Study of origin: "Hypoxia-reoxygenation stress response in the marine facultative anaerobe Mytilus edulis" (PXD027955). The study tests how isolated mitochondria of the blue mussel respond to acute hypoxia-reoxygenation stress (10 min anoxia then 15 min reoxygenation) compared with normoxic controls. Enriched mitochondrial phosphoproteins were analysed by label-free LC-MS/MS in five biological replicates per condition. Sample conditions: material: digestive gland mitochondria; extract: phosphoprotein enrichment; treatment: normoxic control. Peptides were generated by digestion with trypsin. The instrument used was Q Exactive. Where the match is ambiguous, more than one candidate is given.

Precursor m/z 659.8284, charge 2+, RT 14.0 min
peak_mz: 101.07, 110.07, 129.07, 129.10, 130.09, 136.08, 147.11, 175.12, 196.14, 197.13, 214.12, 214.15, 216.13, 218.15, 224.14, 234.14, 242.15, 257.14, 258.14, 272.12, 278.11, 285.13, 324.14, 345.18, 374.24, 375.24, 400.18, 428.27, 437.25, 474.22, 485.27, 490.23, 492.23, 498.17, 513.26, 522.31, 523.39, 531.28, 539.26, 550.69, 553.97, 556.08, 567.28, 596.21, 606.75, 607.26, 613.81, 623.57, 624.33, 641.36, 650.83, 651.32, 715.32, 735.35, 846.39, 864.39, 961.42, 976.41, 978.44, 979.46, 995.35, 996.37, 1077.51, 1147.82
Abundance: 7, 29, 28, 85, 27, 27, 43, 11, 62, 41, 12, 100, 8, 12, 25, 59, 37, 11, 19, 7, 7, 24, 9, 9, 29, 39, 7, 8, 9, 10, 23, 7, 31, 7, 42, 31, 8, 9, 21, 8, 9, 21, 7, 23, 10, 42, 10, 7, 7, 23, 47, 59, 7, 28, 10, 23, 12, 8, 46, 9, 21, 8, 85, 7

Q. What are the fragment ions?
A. 147.11 = y1+, 234.14 = y2+, 492.23 = y4+, 607.26 = y5+, 735.35 = y6+, 864.39 = y7+, 978.44 = y8+, 1077.51 = y9+, 539.26 = y9++, 242.15 = b2+, 129.10 = y1-H2O+, 130.09 = y1-NH3+, 216.13 = y2-H2O+, 345.18 = y3-H2O+, 474.22 = y4-H2O+, 846.39 = y7-H2O+, 961.42 = y8-NH3+, 224.14 = b2-H2O+, 437.25 = b4-H2O+, 567.28 = b5-NH3+, 101.07 = a1+, 214.15 = a2+, 650.83 = p-H2O++, 651.32 = p-NH3++, 214.12 = internal-VN, 258.14 = internal-EK

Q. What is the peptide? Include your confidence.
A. QIVNEKDEESK, near certain

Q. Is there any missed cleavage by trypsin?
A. Yes, 1; the enzyme did not cut after K6.